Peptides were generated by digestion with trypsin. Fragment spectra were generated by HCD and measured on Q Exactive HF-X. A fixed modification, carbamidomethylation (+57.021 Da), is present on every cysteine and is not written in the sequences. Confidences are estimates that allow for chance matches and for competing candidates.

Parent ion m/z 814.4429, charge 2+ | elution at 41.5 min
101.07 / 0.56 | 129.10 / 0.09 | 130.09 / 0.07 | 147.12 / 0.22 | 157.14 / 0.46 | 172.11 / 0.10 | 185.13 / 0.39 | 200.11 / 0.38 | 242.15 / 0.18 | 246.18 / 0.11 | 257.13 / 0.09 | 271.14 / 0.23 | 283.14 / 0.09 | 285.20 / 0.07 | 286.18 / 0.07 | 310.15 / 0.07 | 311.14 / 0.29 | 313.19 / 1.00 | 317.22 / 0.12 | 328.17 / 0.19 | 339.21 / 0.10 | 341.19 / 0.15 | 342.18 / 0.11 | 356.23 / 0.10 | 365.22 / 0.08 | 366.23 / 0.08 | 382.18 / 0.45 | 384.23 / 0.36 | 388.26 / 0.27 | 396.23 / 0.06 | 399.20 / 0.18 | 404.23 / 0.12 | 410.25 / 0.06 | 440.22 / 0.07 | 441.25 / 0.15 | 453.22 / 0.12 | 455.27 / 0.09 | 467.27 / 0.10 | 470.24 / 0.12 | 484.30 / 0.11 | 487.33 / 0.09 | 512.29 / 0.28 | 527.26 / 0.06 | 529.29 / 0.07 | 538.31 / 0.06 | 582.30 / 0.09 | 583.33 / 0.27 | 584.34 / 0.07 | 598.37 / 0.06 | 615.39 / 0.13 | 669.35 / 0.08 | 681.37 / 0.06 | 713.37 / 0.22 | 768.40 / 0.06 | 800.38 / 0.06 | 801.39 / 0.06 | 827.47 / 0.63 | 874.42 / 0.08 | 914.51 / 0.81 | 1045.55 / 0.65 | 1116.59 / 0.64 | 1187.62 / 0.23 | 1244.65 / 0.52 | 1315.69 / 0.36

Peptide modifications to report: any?
No, none to report.

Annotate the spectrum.
- 147.12: y1 +K
- 246.18: y2 +V
- 317.22: y3 +A
- 388.26: y4 +A
- 487.33: y5 +V
- 615.39: y6 +Q
- 827.47: y8 +PD
- 914.51: y9 +S
- 1045.55: y10 +M
- 1116.59: y11 +A
- 1187.62: y12 +A
- 1244.65: y13 +G
- 1315.69: y14 +A
- 185.13: b2 +AI
- 313.19: b3 +Q
- 384.23: b4 +A
- 441.25: b5 +G
- 512.29: b6 +A
- 583.33: b7 +A
- 129.10: y1-H2O
- 130.09: y1-NH3
- 598.37: y6-NH3
- 713.37: y15-H2O++
- 157.14: a2
- 285.20: a3
- 356.23: a4
- 484.30: a6
- 172.11: int QA-CO
- 200.11: int QA
- 242.15: int IQ
- 257.13: int QAG
- 271.14: int AGAA
- 328.17: int QAGA
- 582.30: int PDQVAA
- 101.07: imm(Q)

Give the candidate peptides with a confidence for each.
AIQAGAAMSPDQVAAVK
Certainty: 0.99

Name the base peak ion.
You are looking at b3 at m/z 313.19, which corresponds to the first 3 residues (AIQ), charge 1+.